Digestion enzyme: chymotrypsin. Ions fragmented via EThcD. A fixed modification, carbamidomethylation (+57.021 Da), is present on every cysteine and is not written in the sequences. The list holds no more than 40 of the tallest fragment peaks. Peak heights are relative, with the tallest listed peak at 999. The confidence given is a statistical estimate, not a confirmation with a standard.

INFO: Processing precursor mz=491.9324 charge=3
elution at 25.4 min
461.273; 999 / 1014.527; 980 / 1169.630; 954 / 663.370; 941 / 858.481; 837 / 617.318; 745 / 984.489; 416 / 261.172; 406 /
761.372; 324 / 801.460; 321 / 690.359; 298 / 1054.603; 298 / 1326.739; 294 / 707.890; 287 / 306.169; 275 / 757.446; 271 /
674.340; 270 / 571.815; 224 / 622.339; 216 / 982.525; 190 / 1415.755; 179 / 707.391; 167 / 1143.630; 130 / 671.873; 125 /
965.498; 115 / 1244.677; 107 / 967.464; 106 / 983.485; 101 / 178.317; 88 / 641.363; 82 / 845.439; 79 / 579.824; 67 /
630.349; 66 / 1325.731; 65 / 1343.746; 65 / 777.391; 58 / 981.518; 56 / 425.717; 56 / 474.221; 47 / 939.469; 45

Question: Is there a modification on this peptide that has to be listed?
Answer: No reportable modification.

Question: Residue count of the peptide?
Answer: The peptide has 13 residues.

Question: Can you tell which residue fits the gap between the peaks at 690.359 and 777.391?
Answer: Delta = 87.032; match: serine (S) (residue mass 87.032).

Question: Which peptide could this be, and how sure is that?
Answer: {"EVSKRPSGVPDRF": "99%"}

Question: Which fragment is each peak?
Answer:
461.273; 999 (c4) / 1014.527; 980 (z9) / 1169.630; 954 (c11) / 663.370; 941 (c12(2+)) / 858.481; 837 (c8) / 617.318; 745 (z5) / 984.489; 416 (none) / 261.172; 406 (none) /
761.372; 324 (z7) / 801.460; 321 (c7) / 690.359; 298 (y6) / 1054.603; 298 (c10) / 1326.739; 294 (y12-H2O) / 707.890; 287 (none) / 306.169; 275 (z2) / 757.446; 271 (none) /
674.340; 270 (z6) / 571.815; 224 (z10(2+)) / 622.339; 216 (none) / 982.525; 190 (none) / 1415.755; 179 (none) / 707.391; 167 (none) / 1143.630; 130 (z10+H) / 671.873; 125 (none) /
965.498; 115 (none) / 1244.677; 107 (none) / 967.464; 106 (none) / 983.485; 101 (none) / 178.317; 88 (none) / 641.363; 82 (none) / 845.439; 79 (none) / 579.824; 67 (y10(2+)) /
630.349; 66 (none) / 1325.731; 65 (c12) / 1343.746; 65 (none) / 777.391; 58 (y7) / 981.518; 56 (none) / 425.717; 56 (none) / 474.221; 47 (none) / 939.469; 45 (none)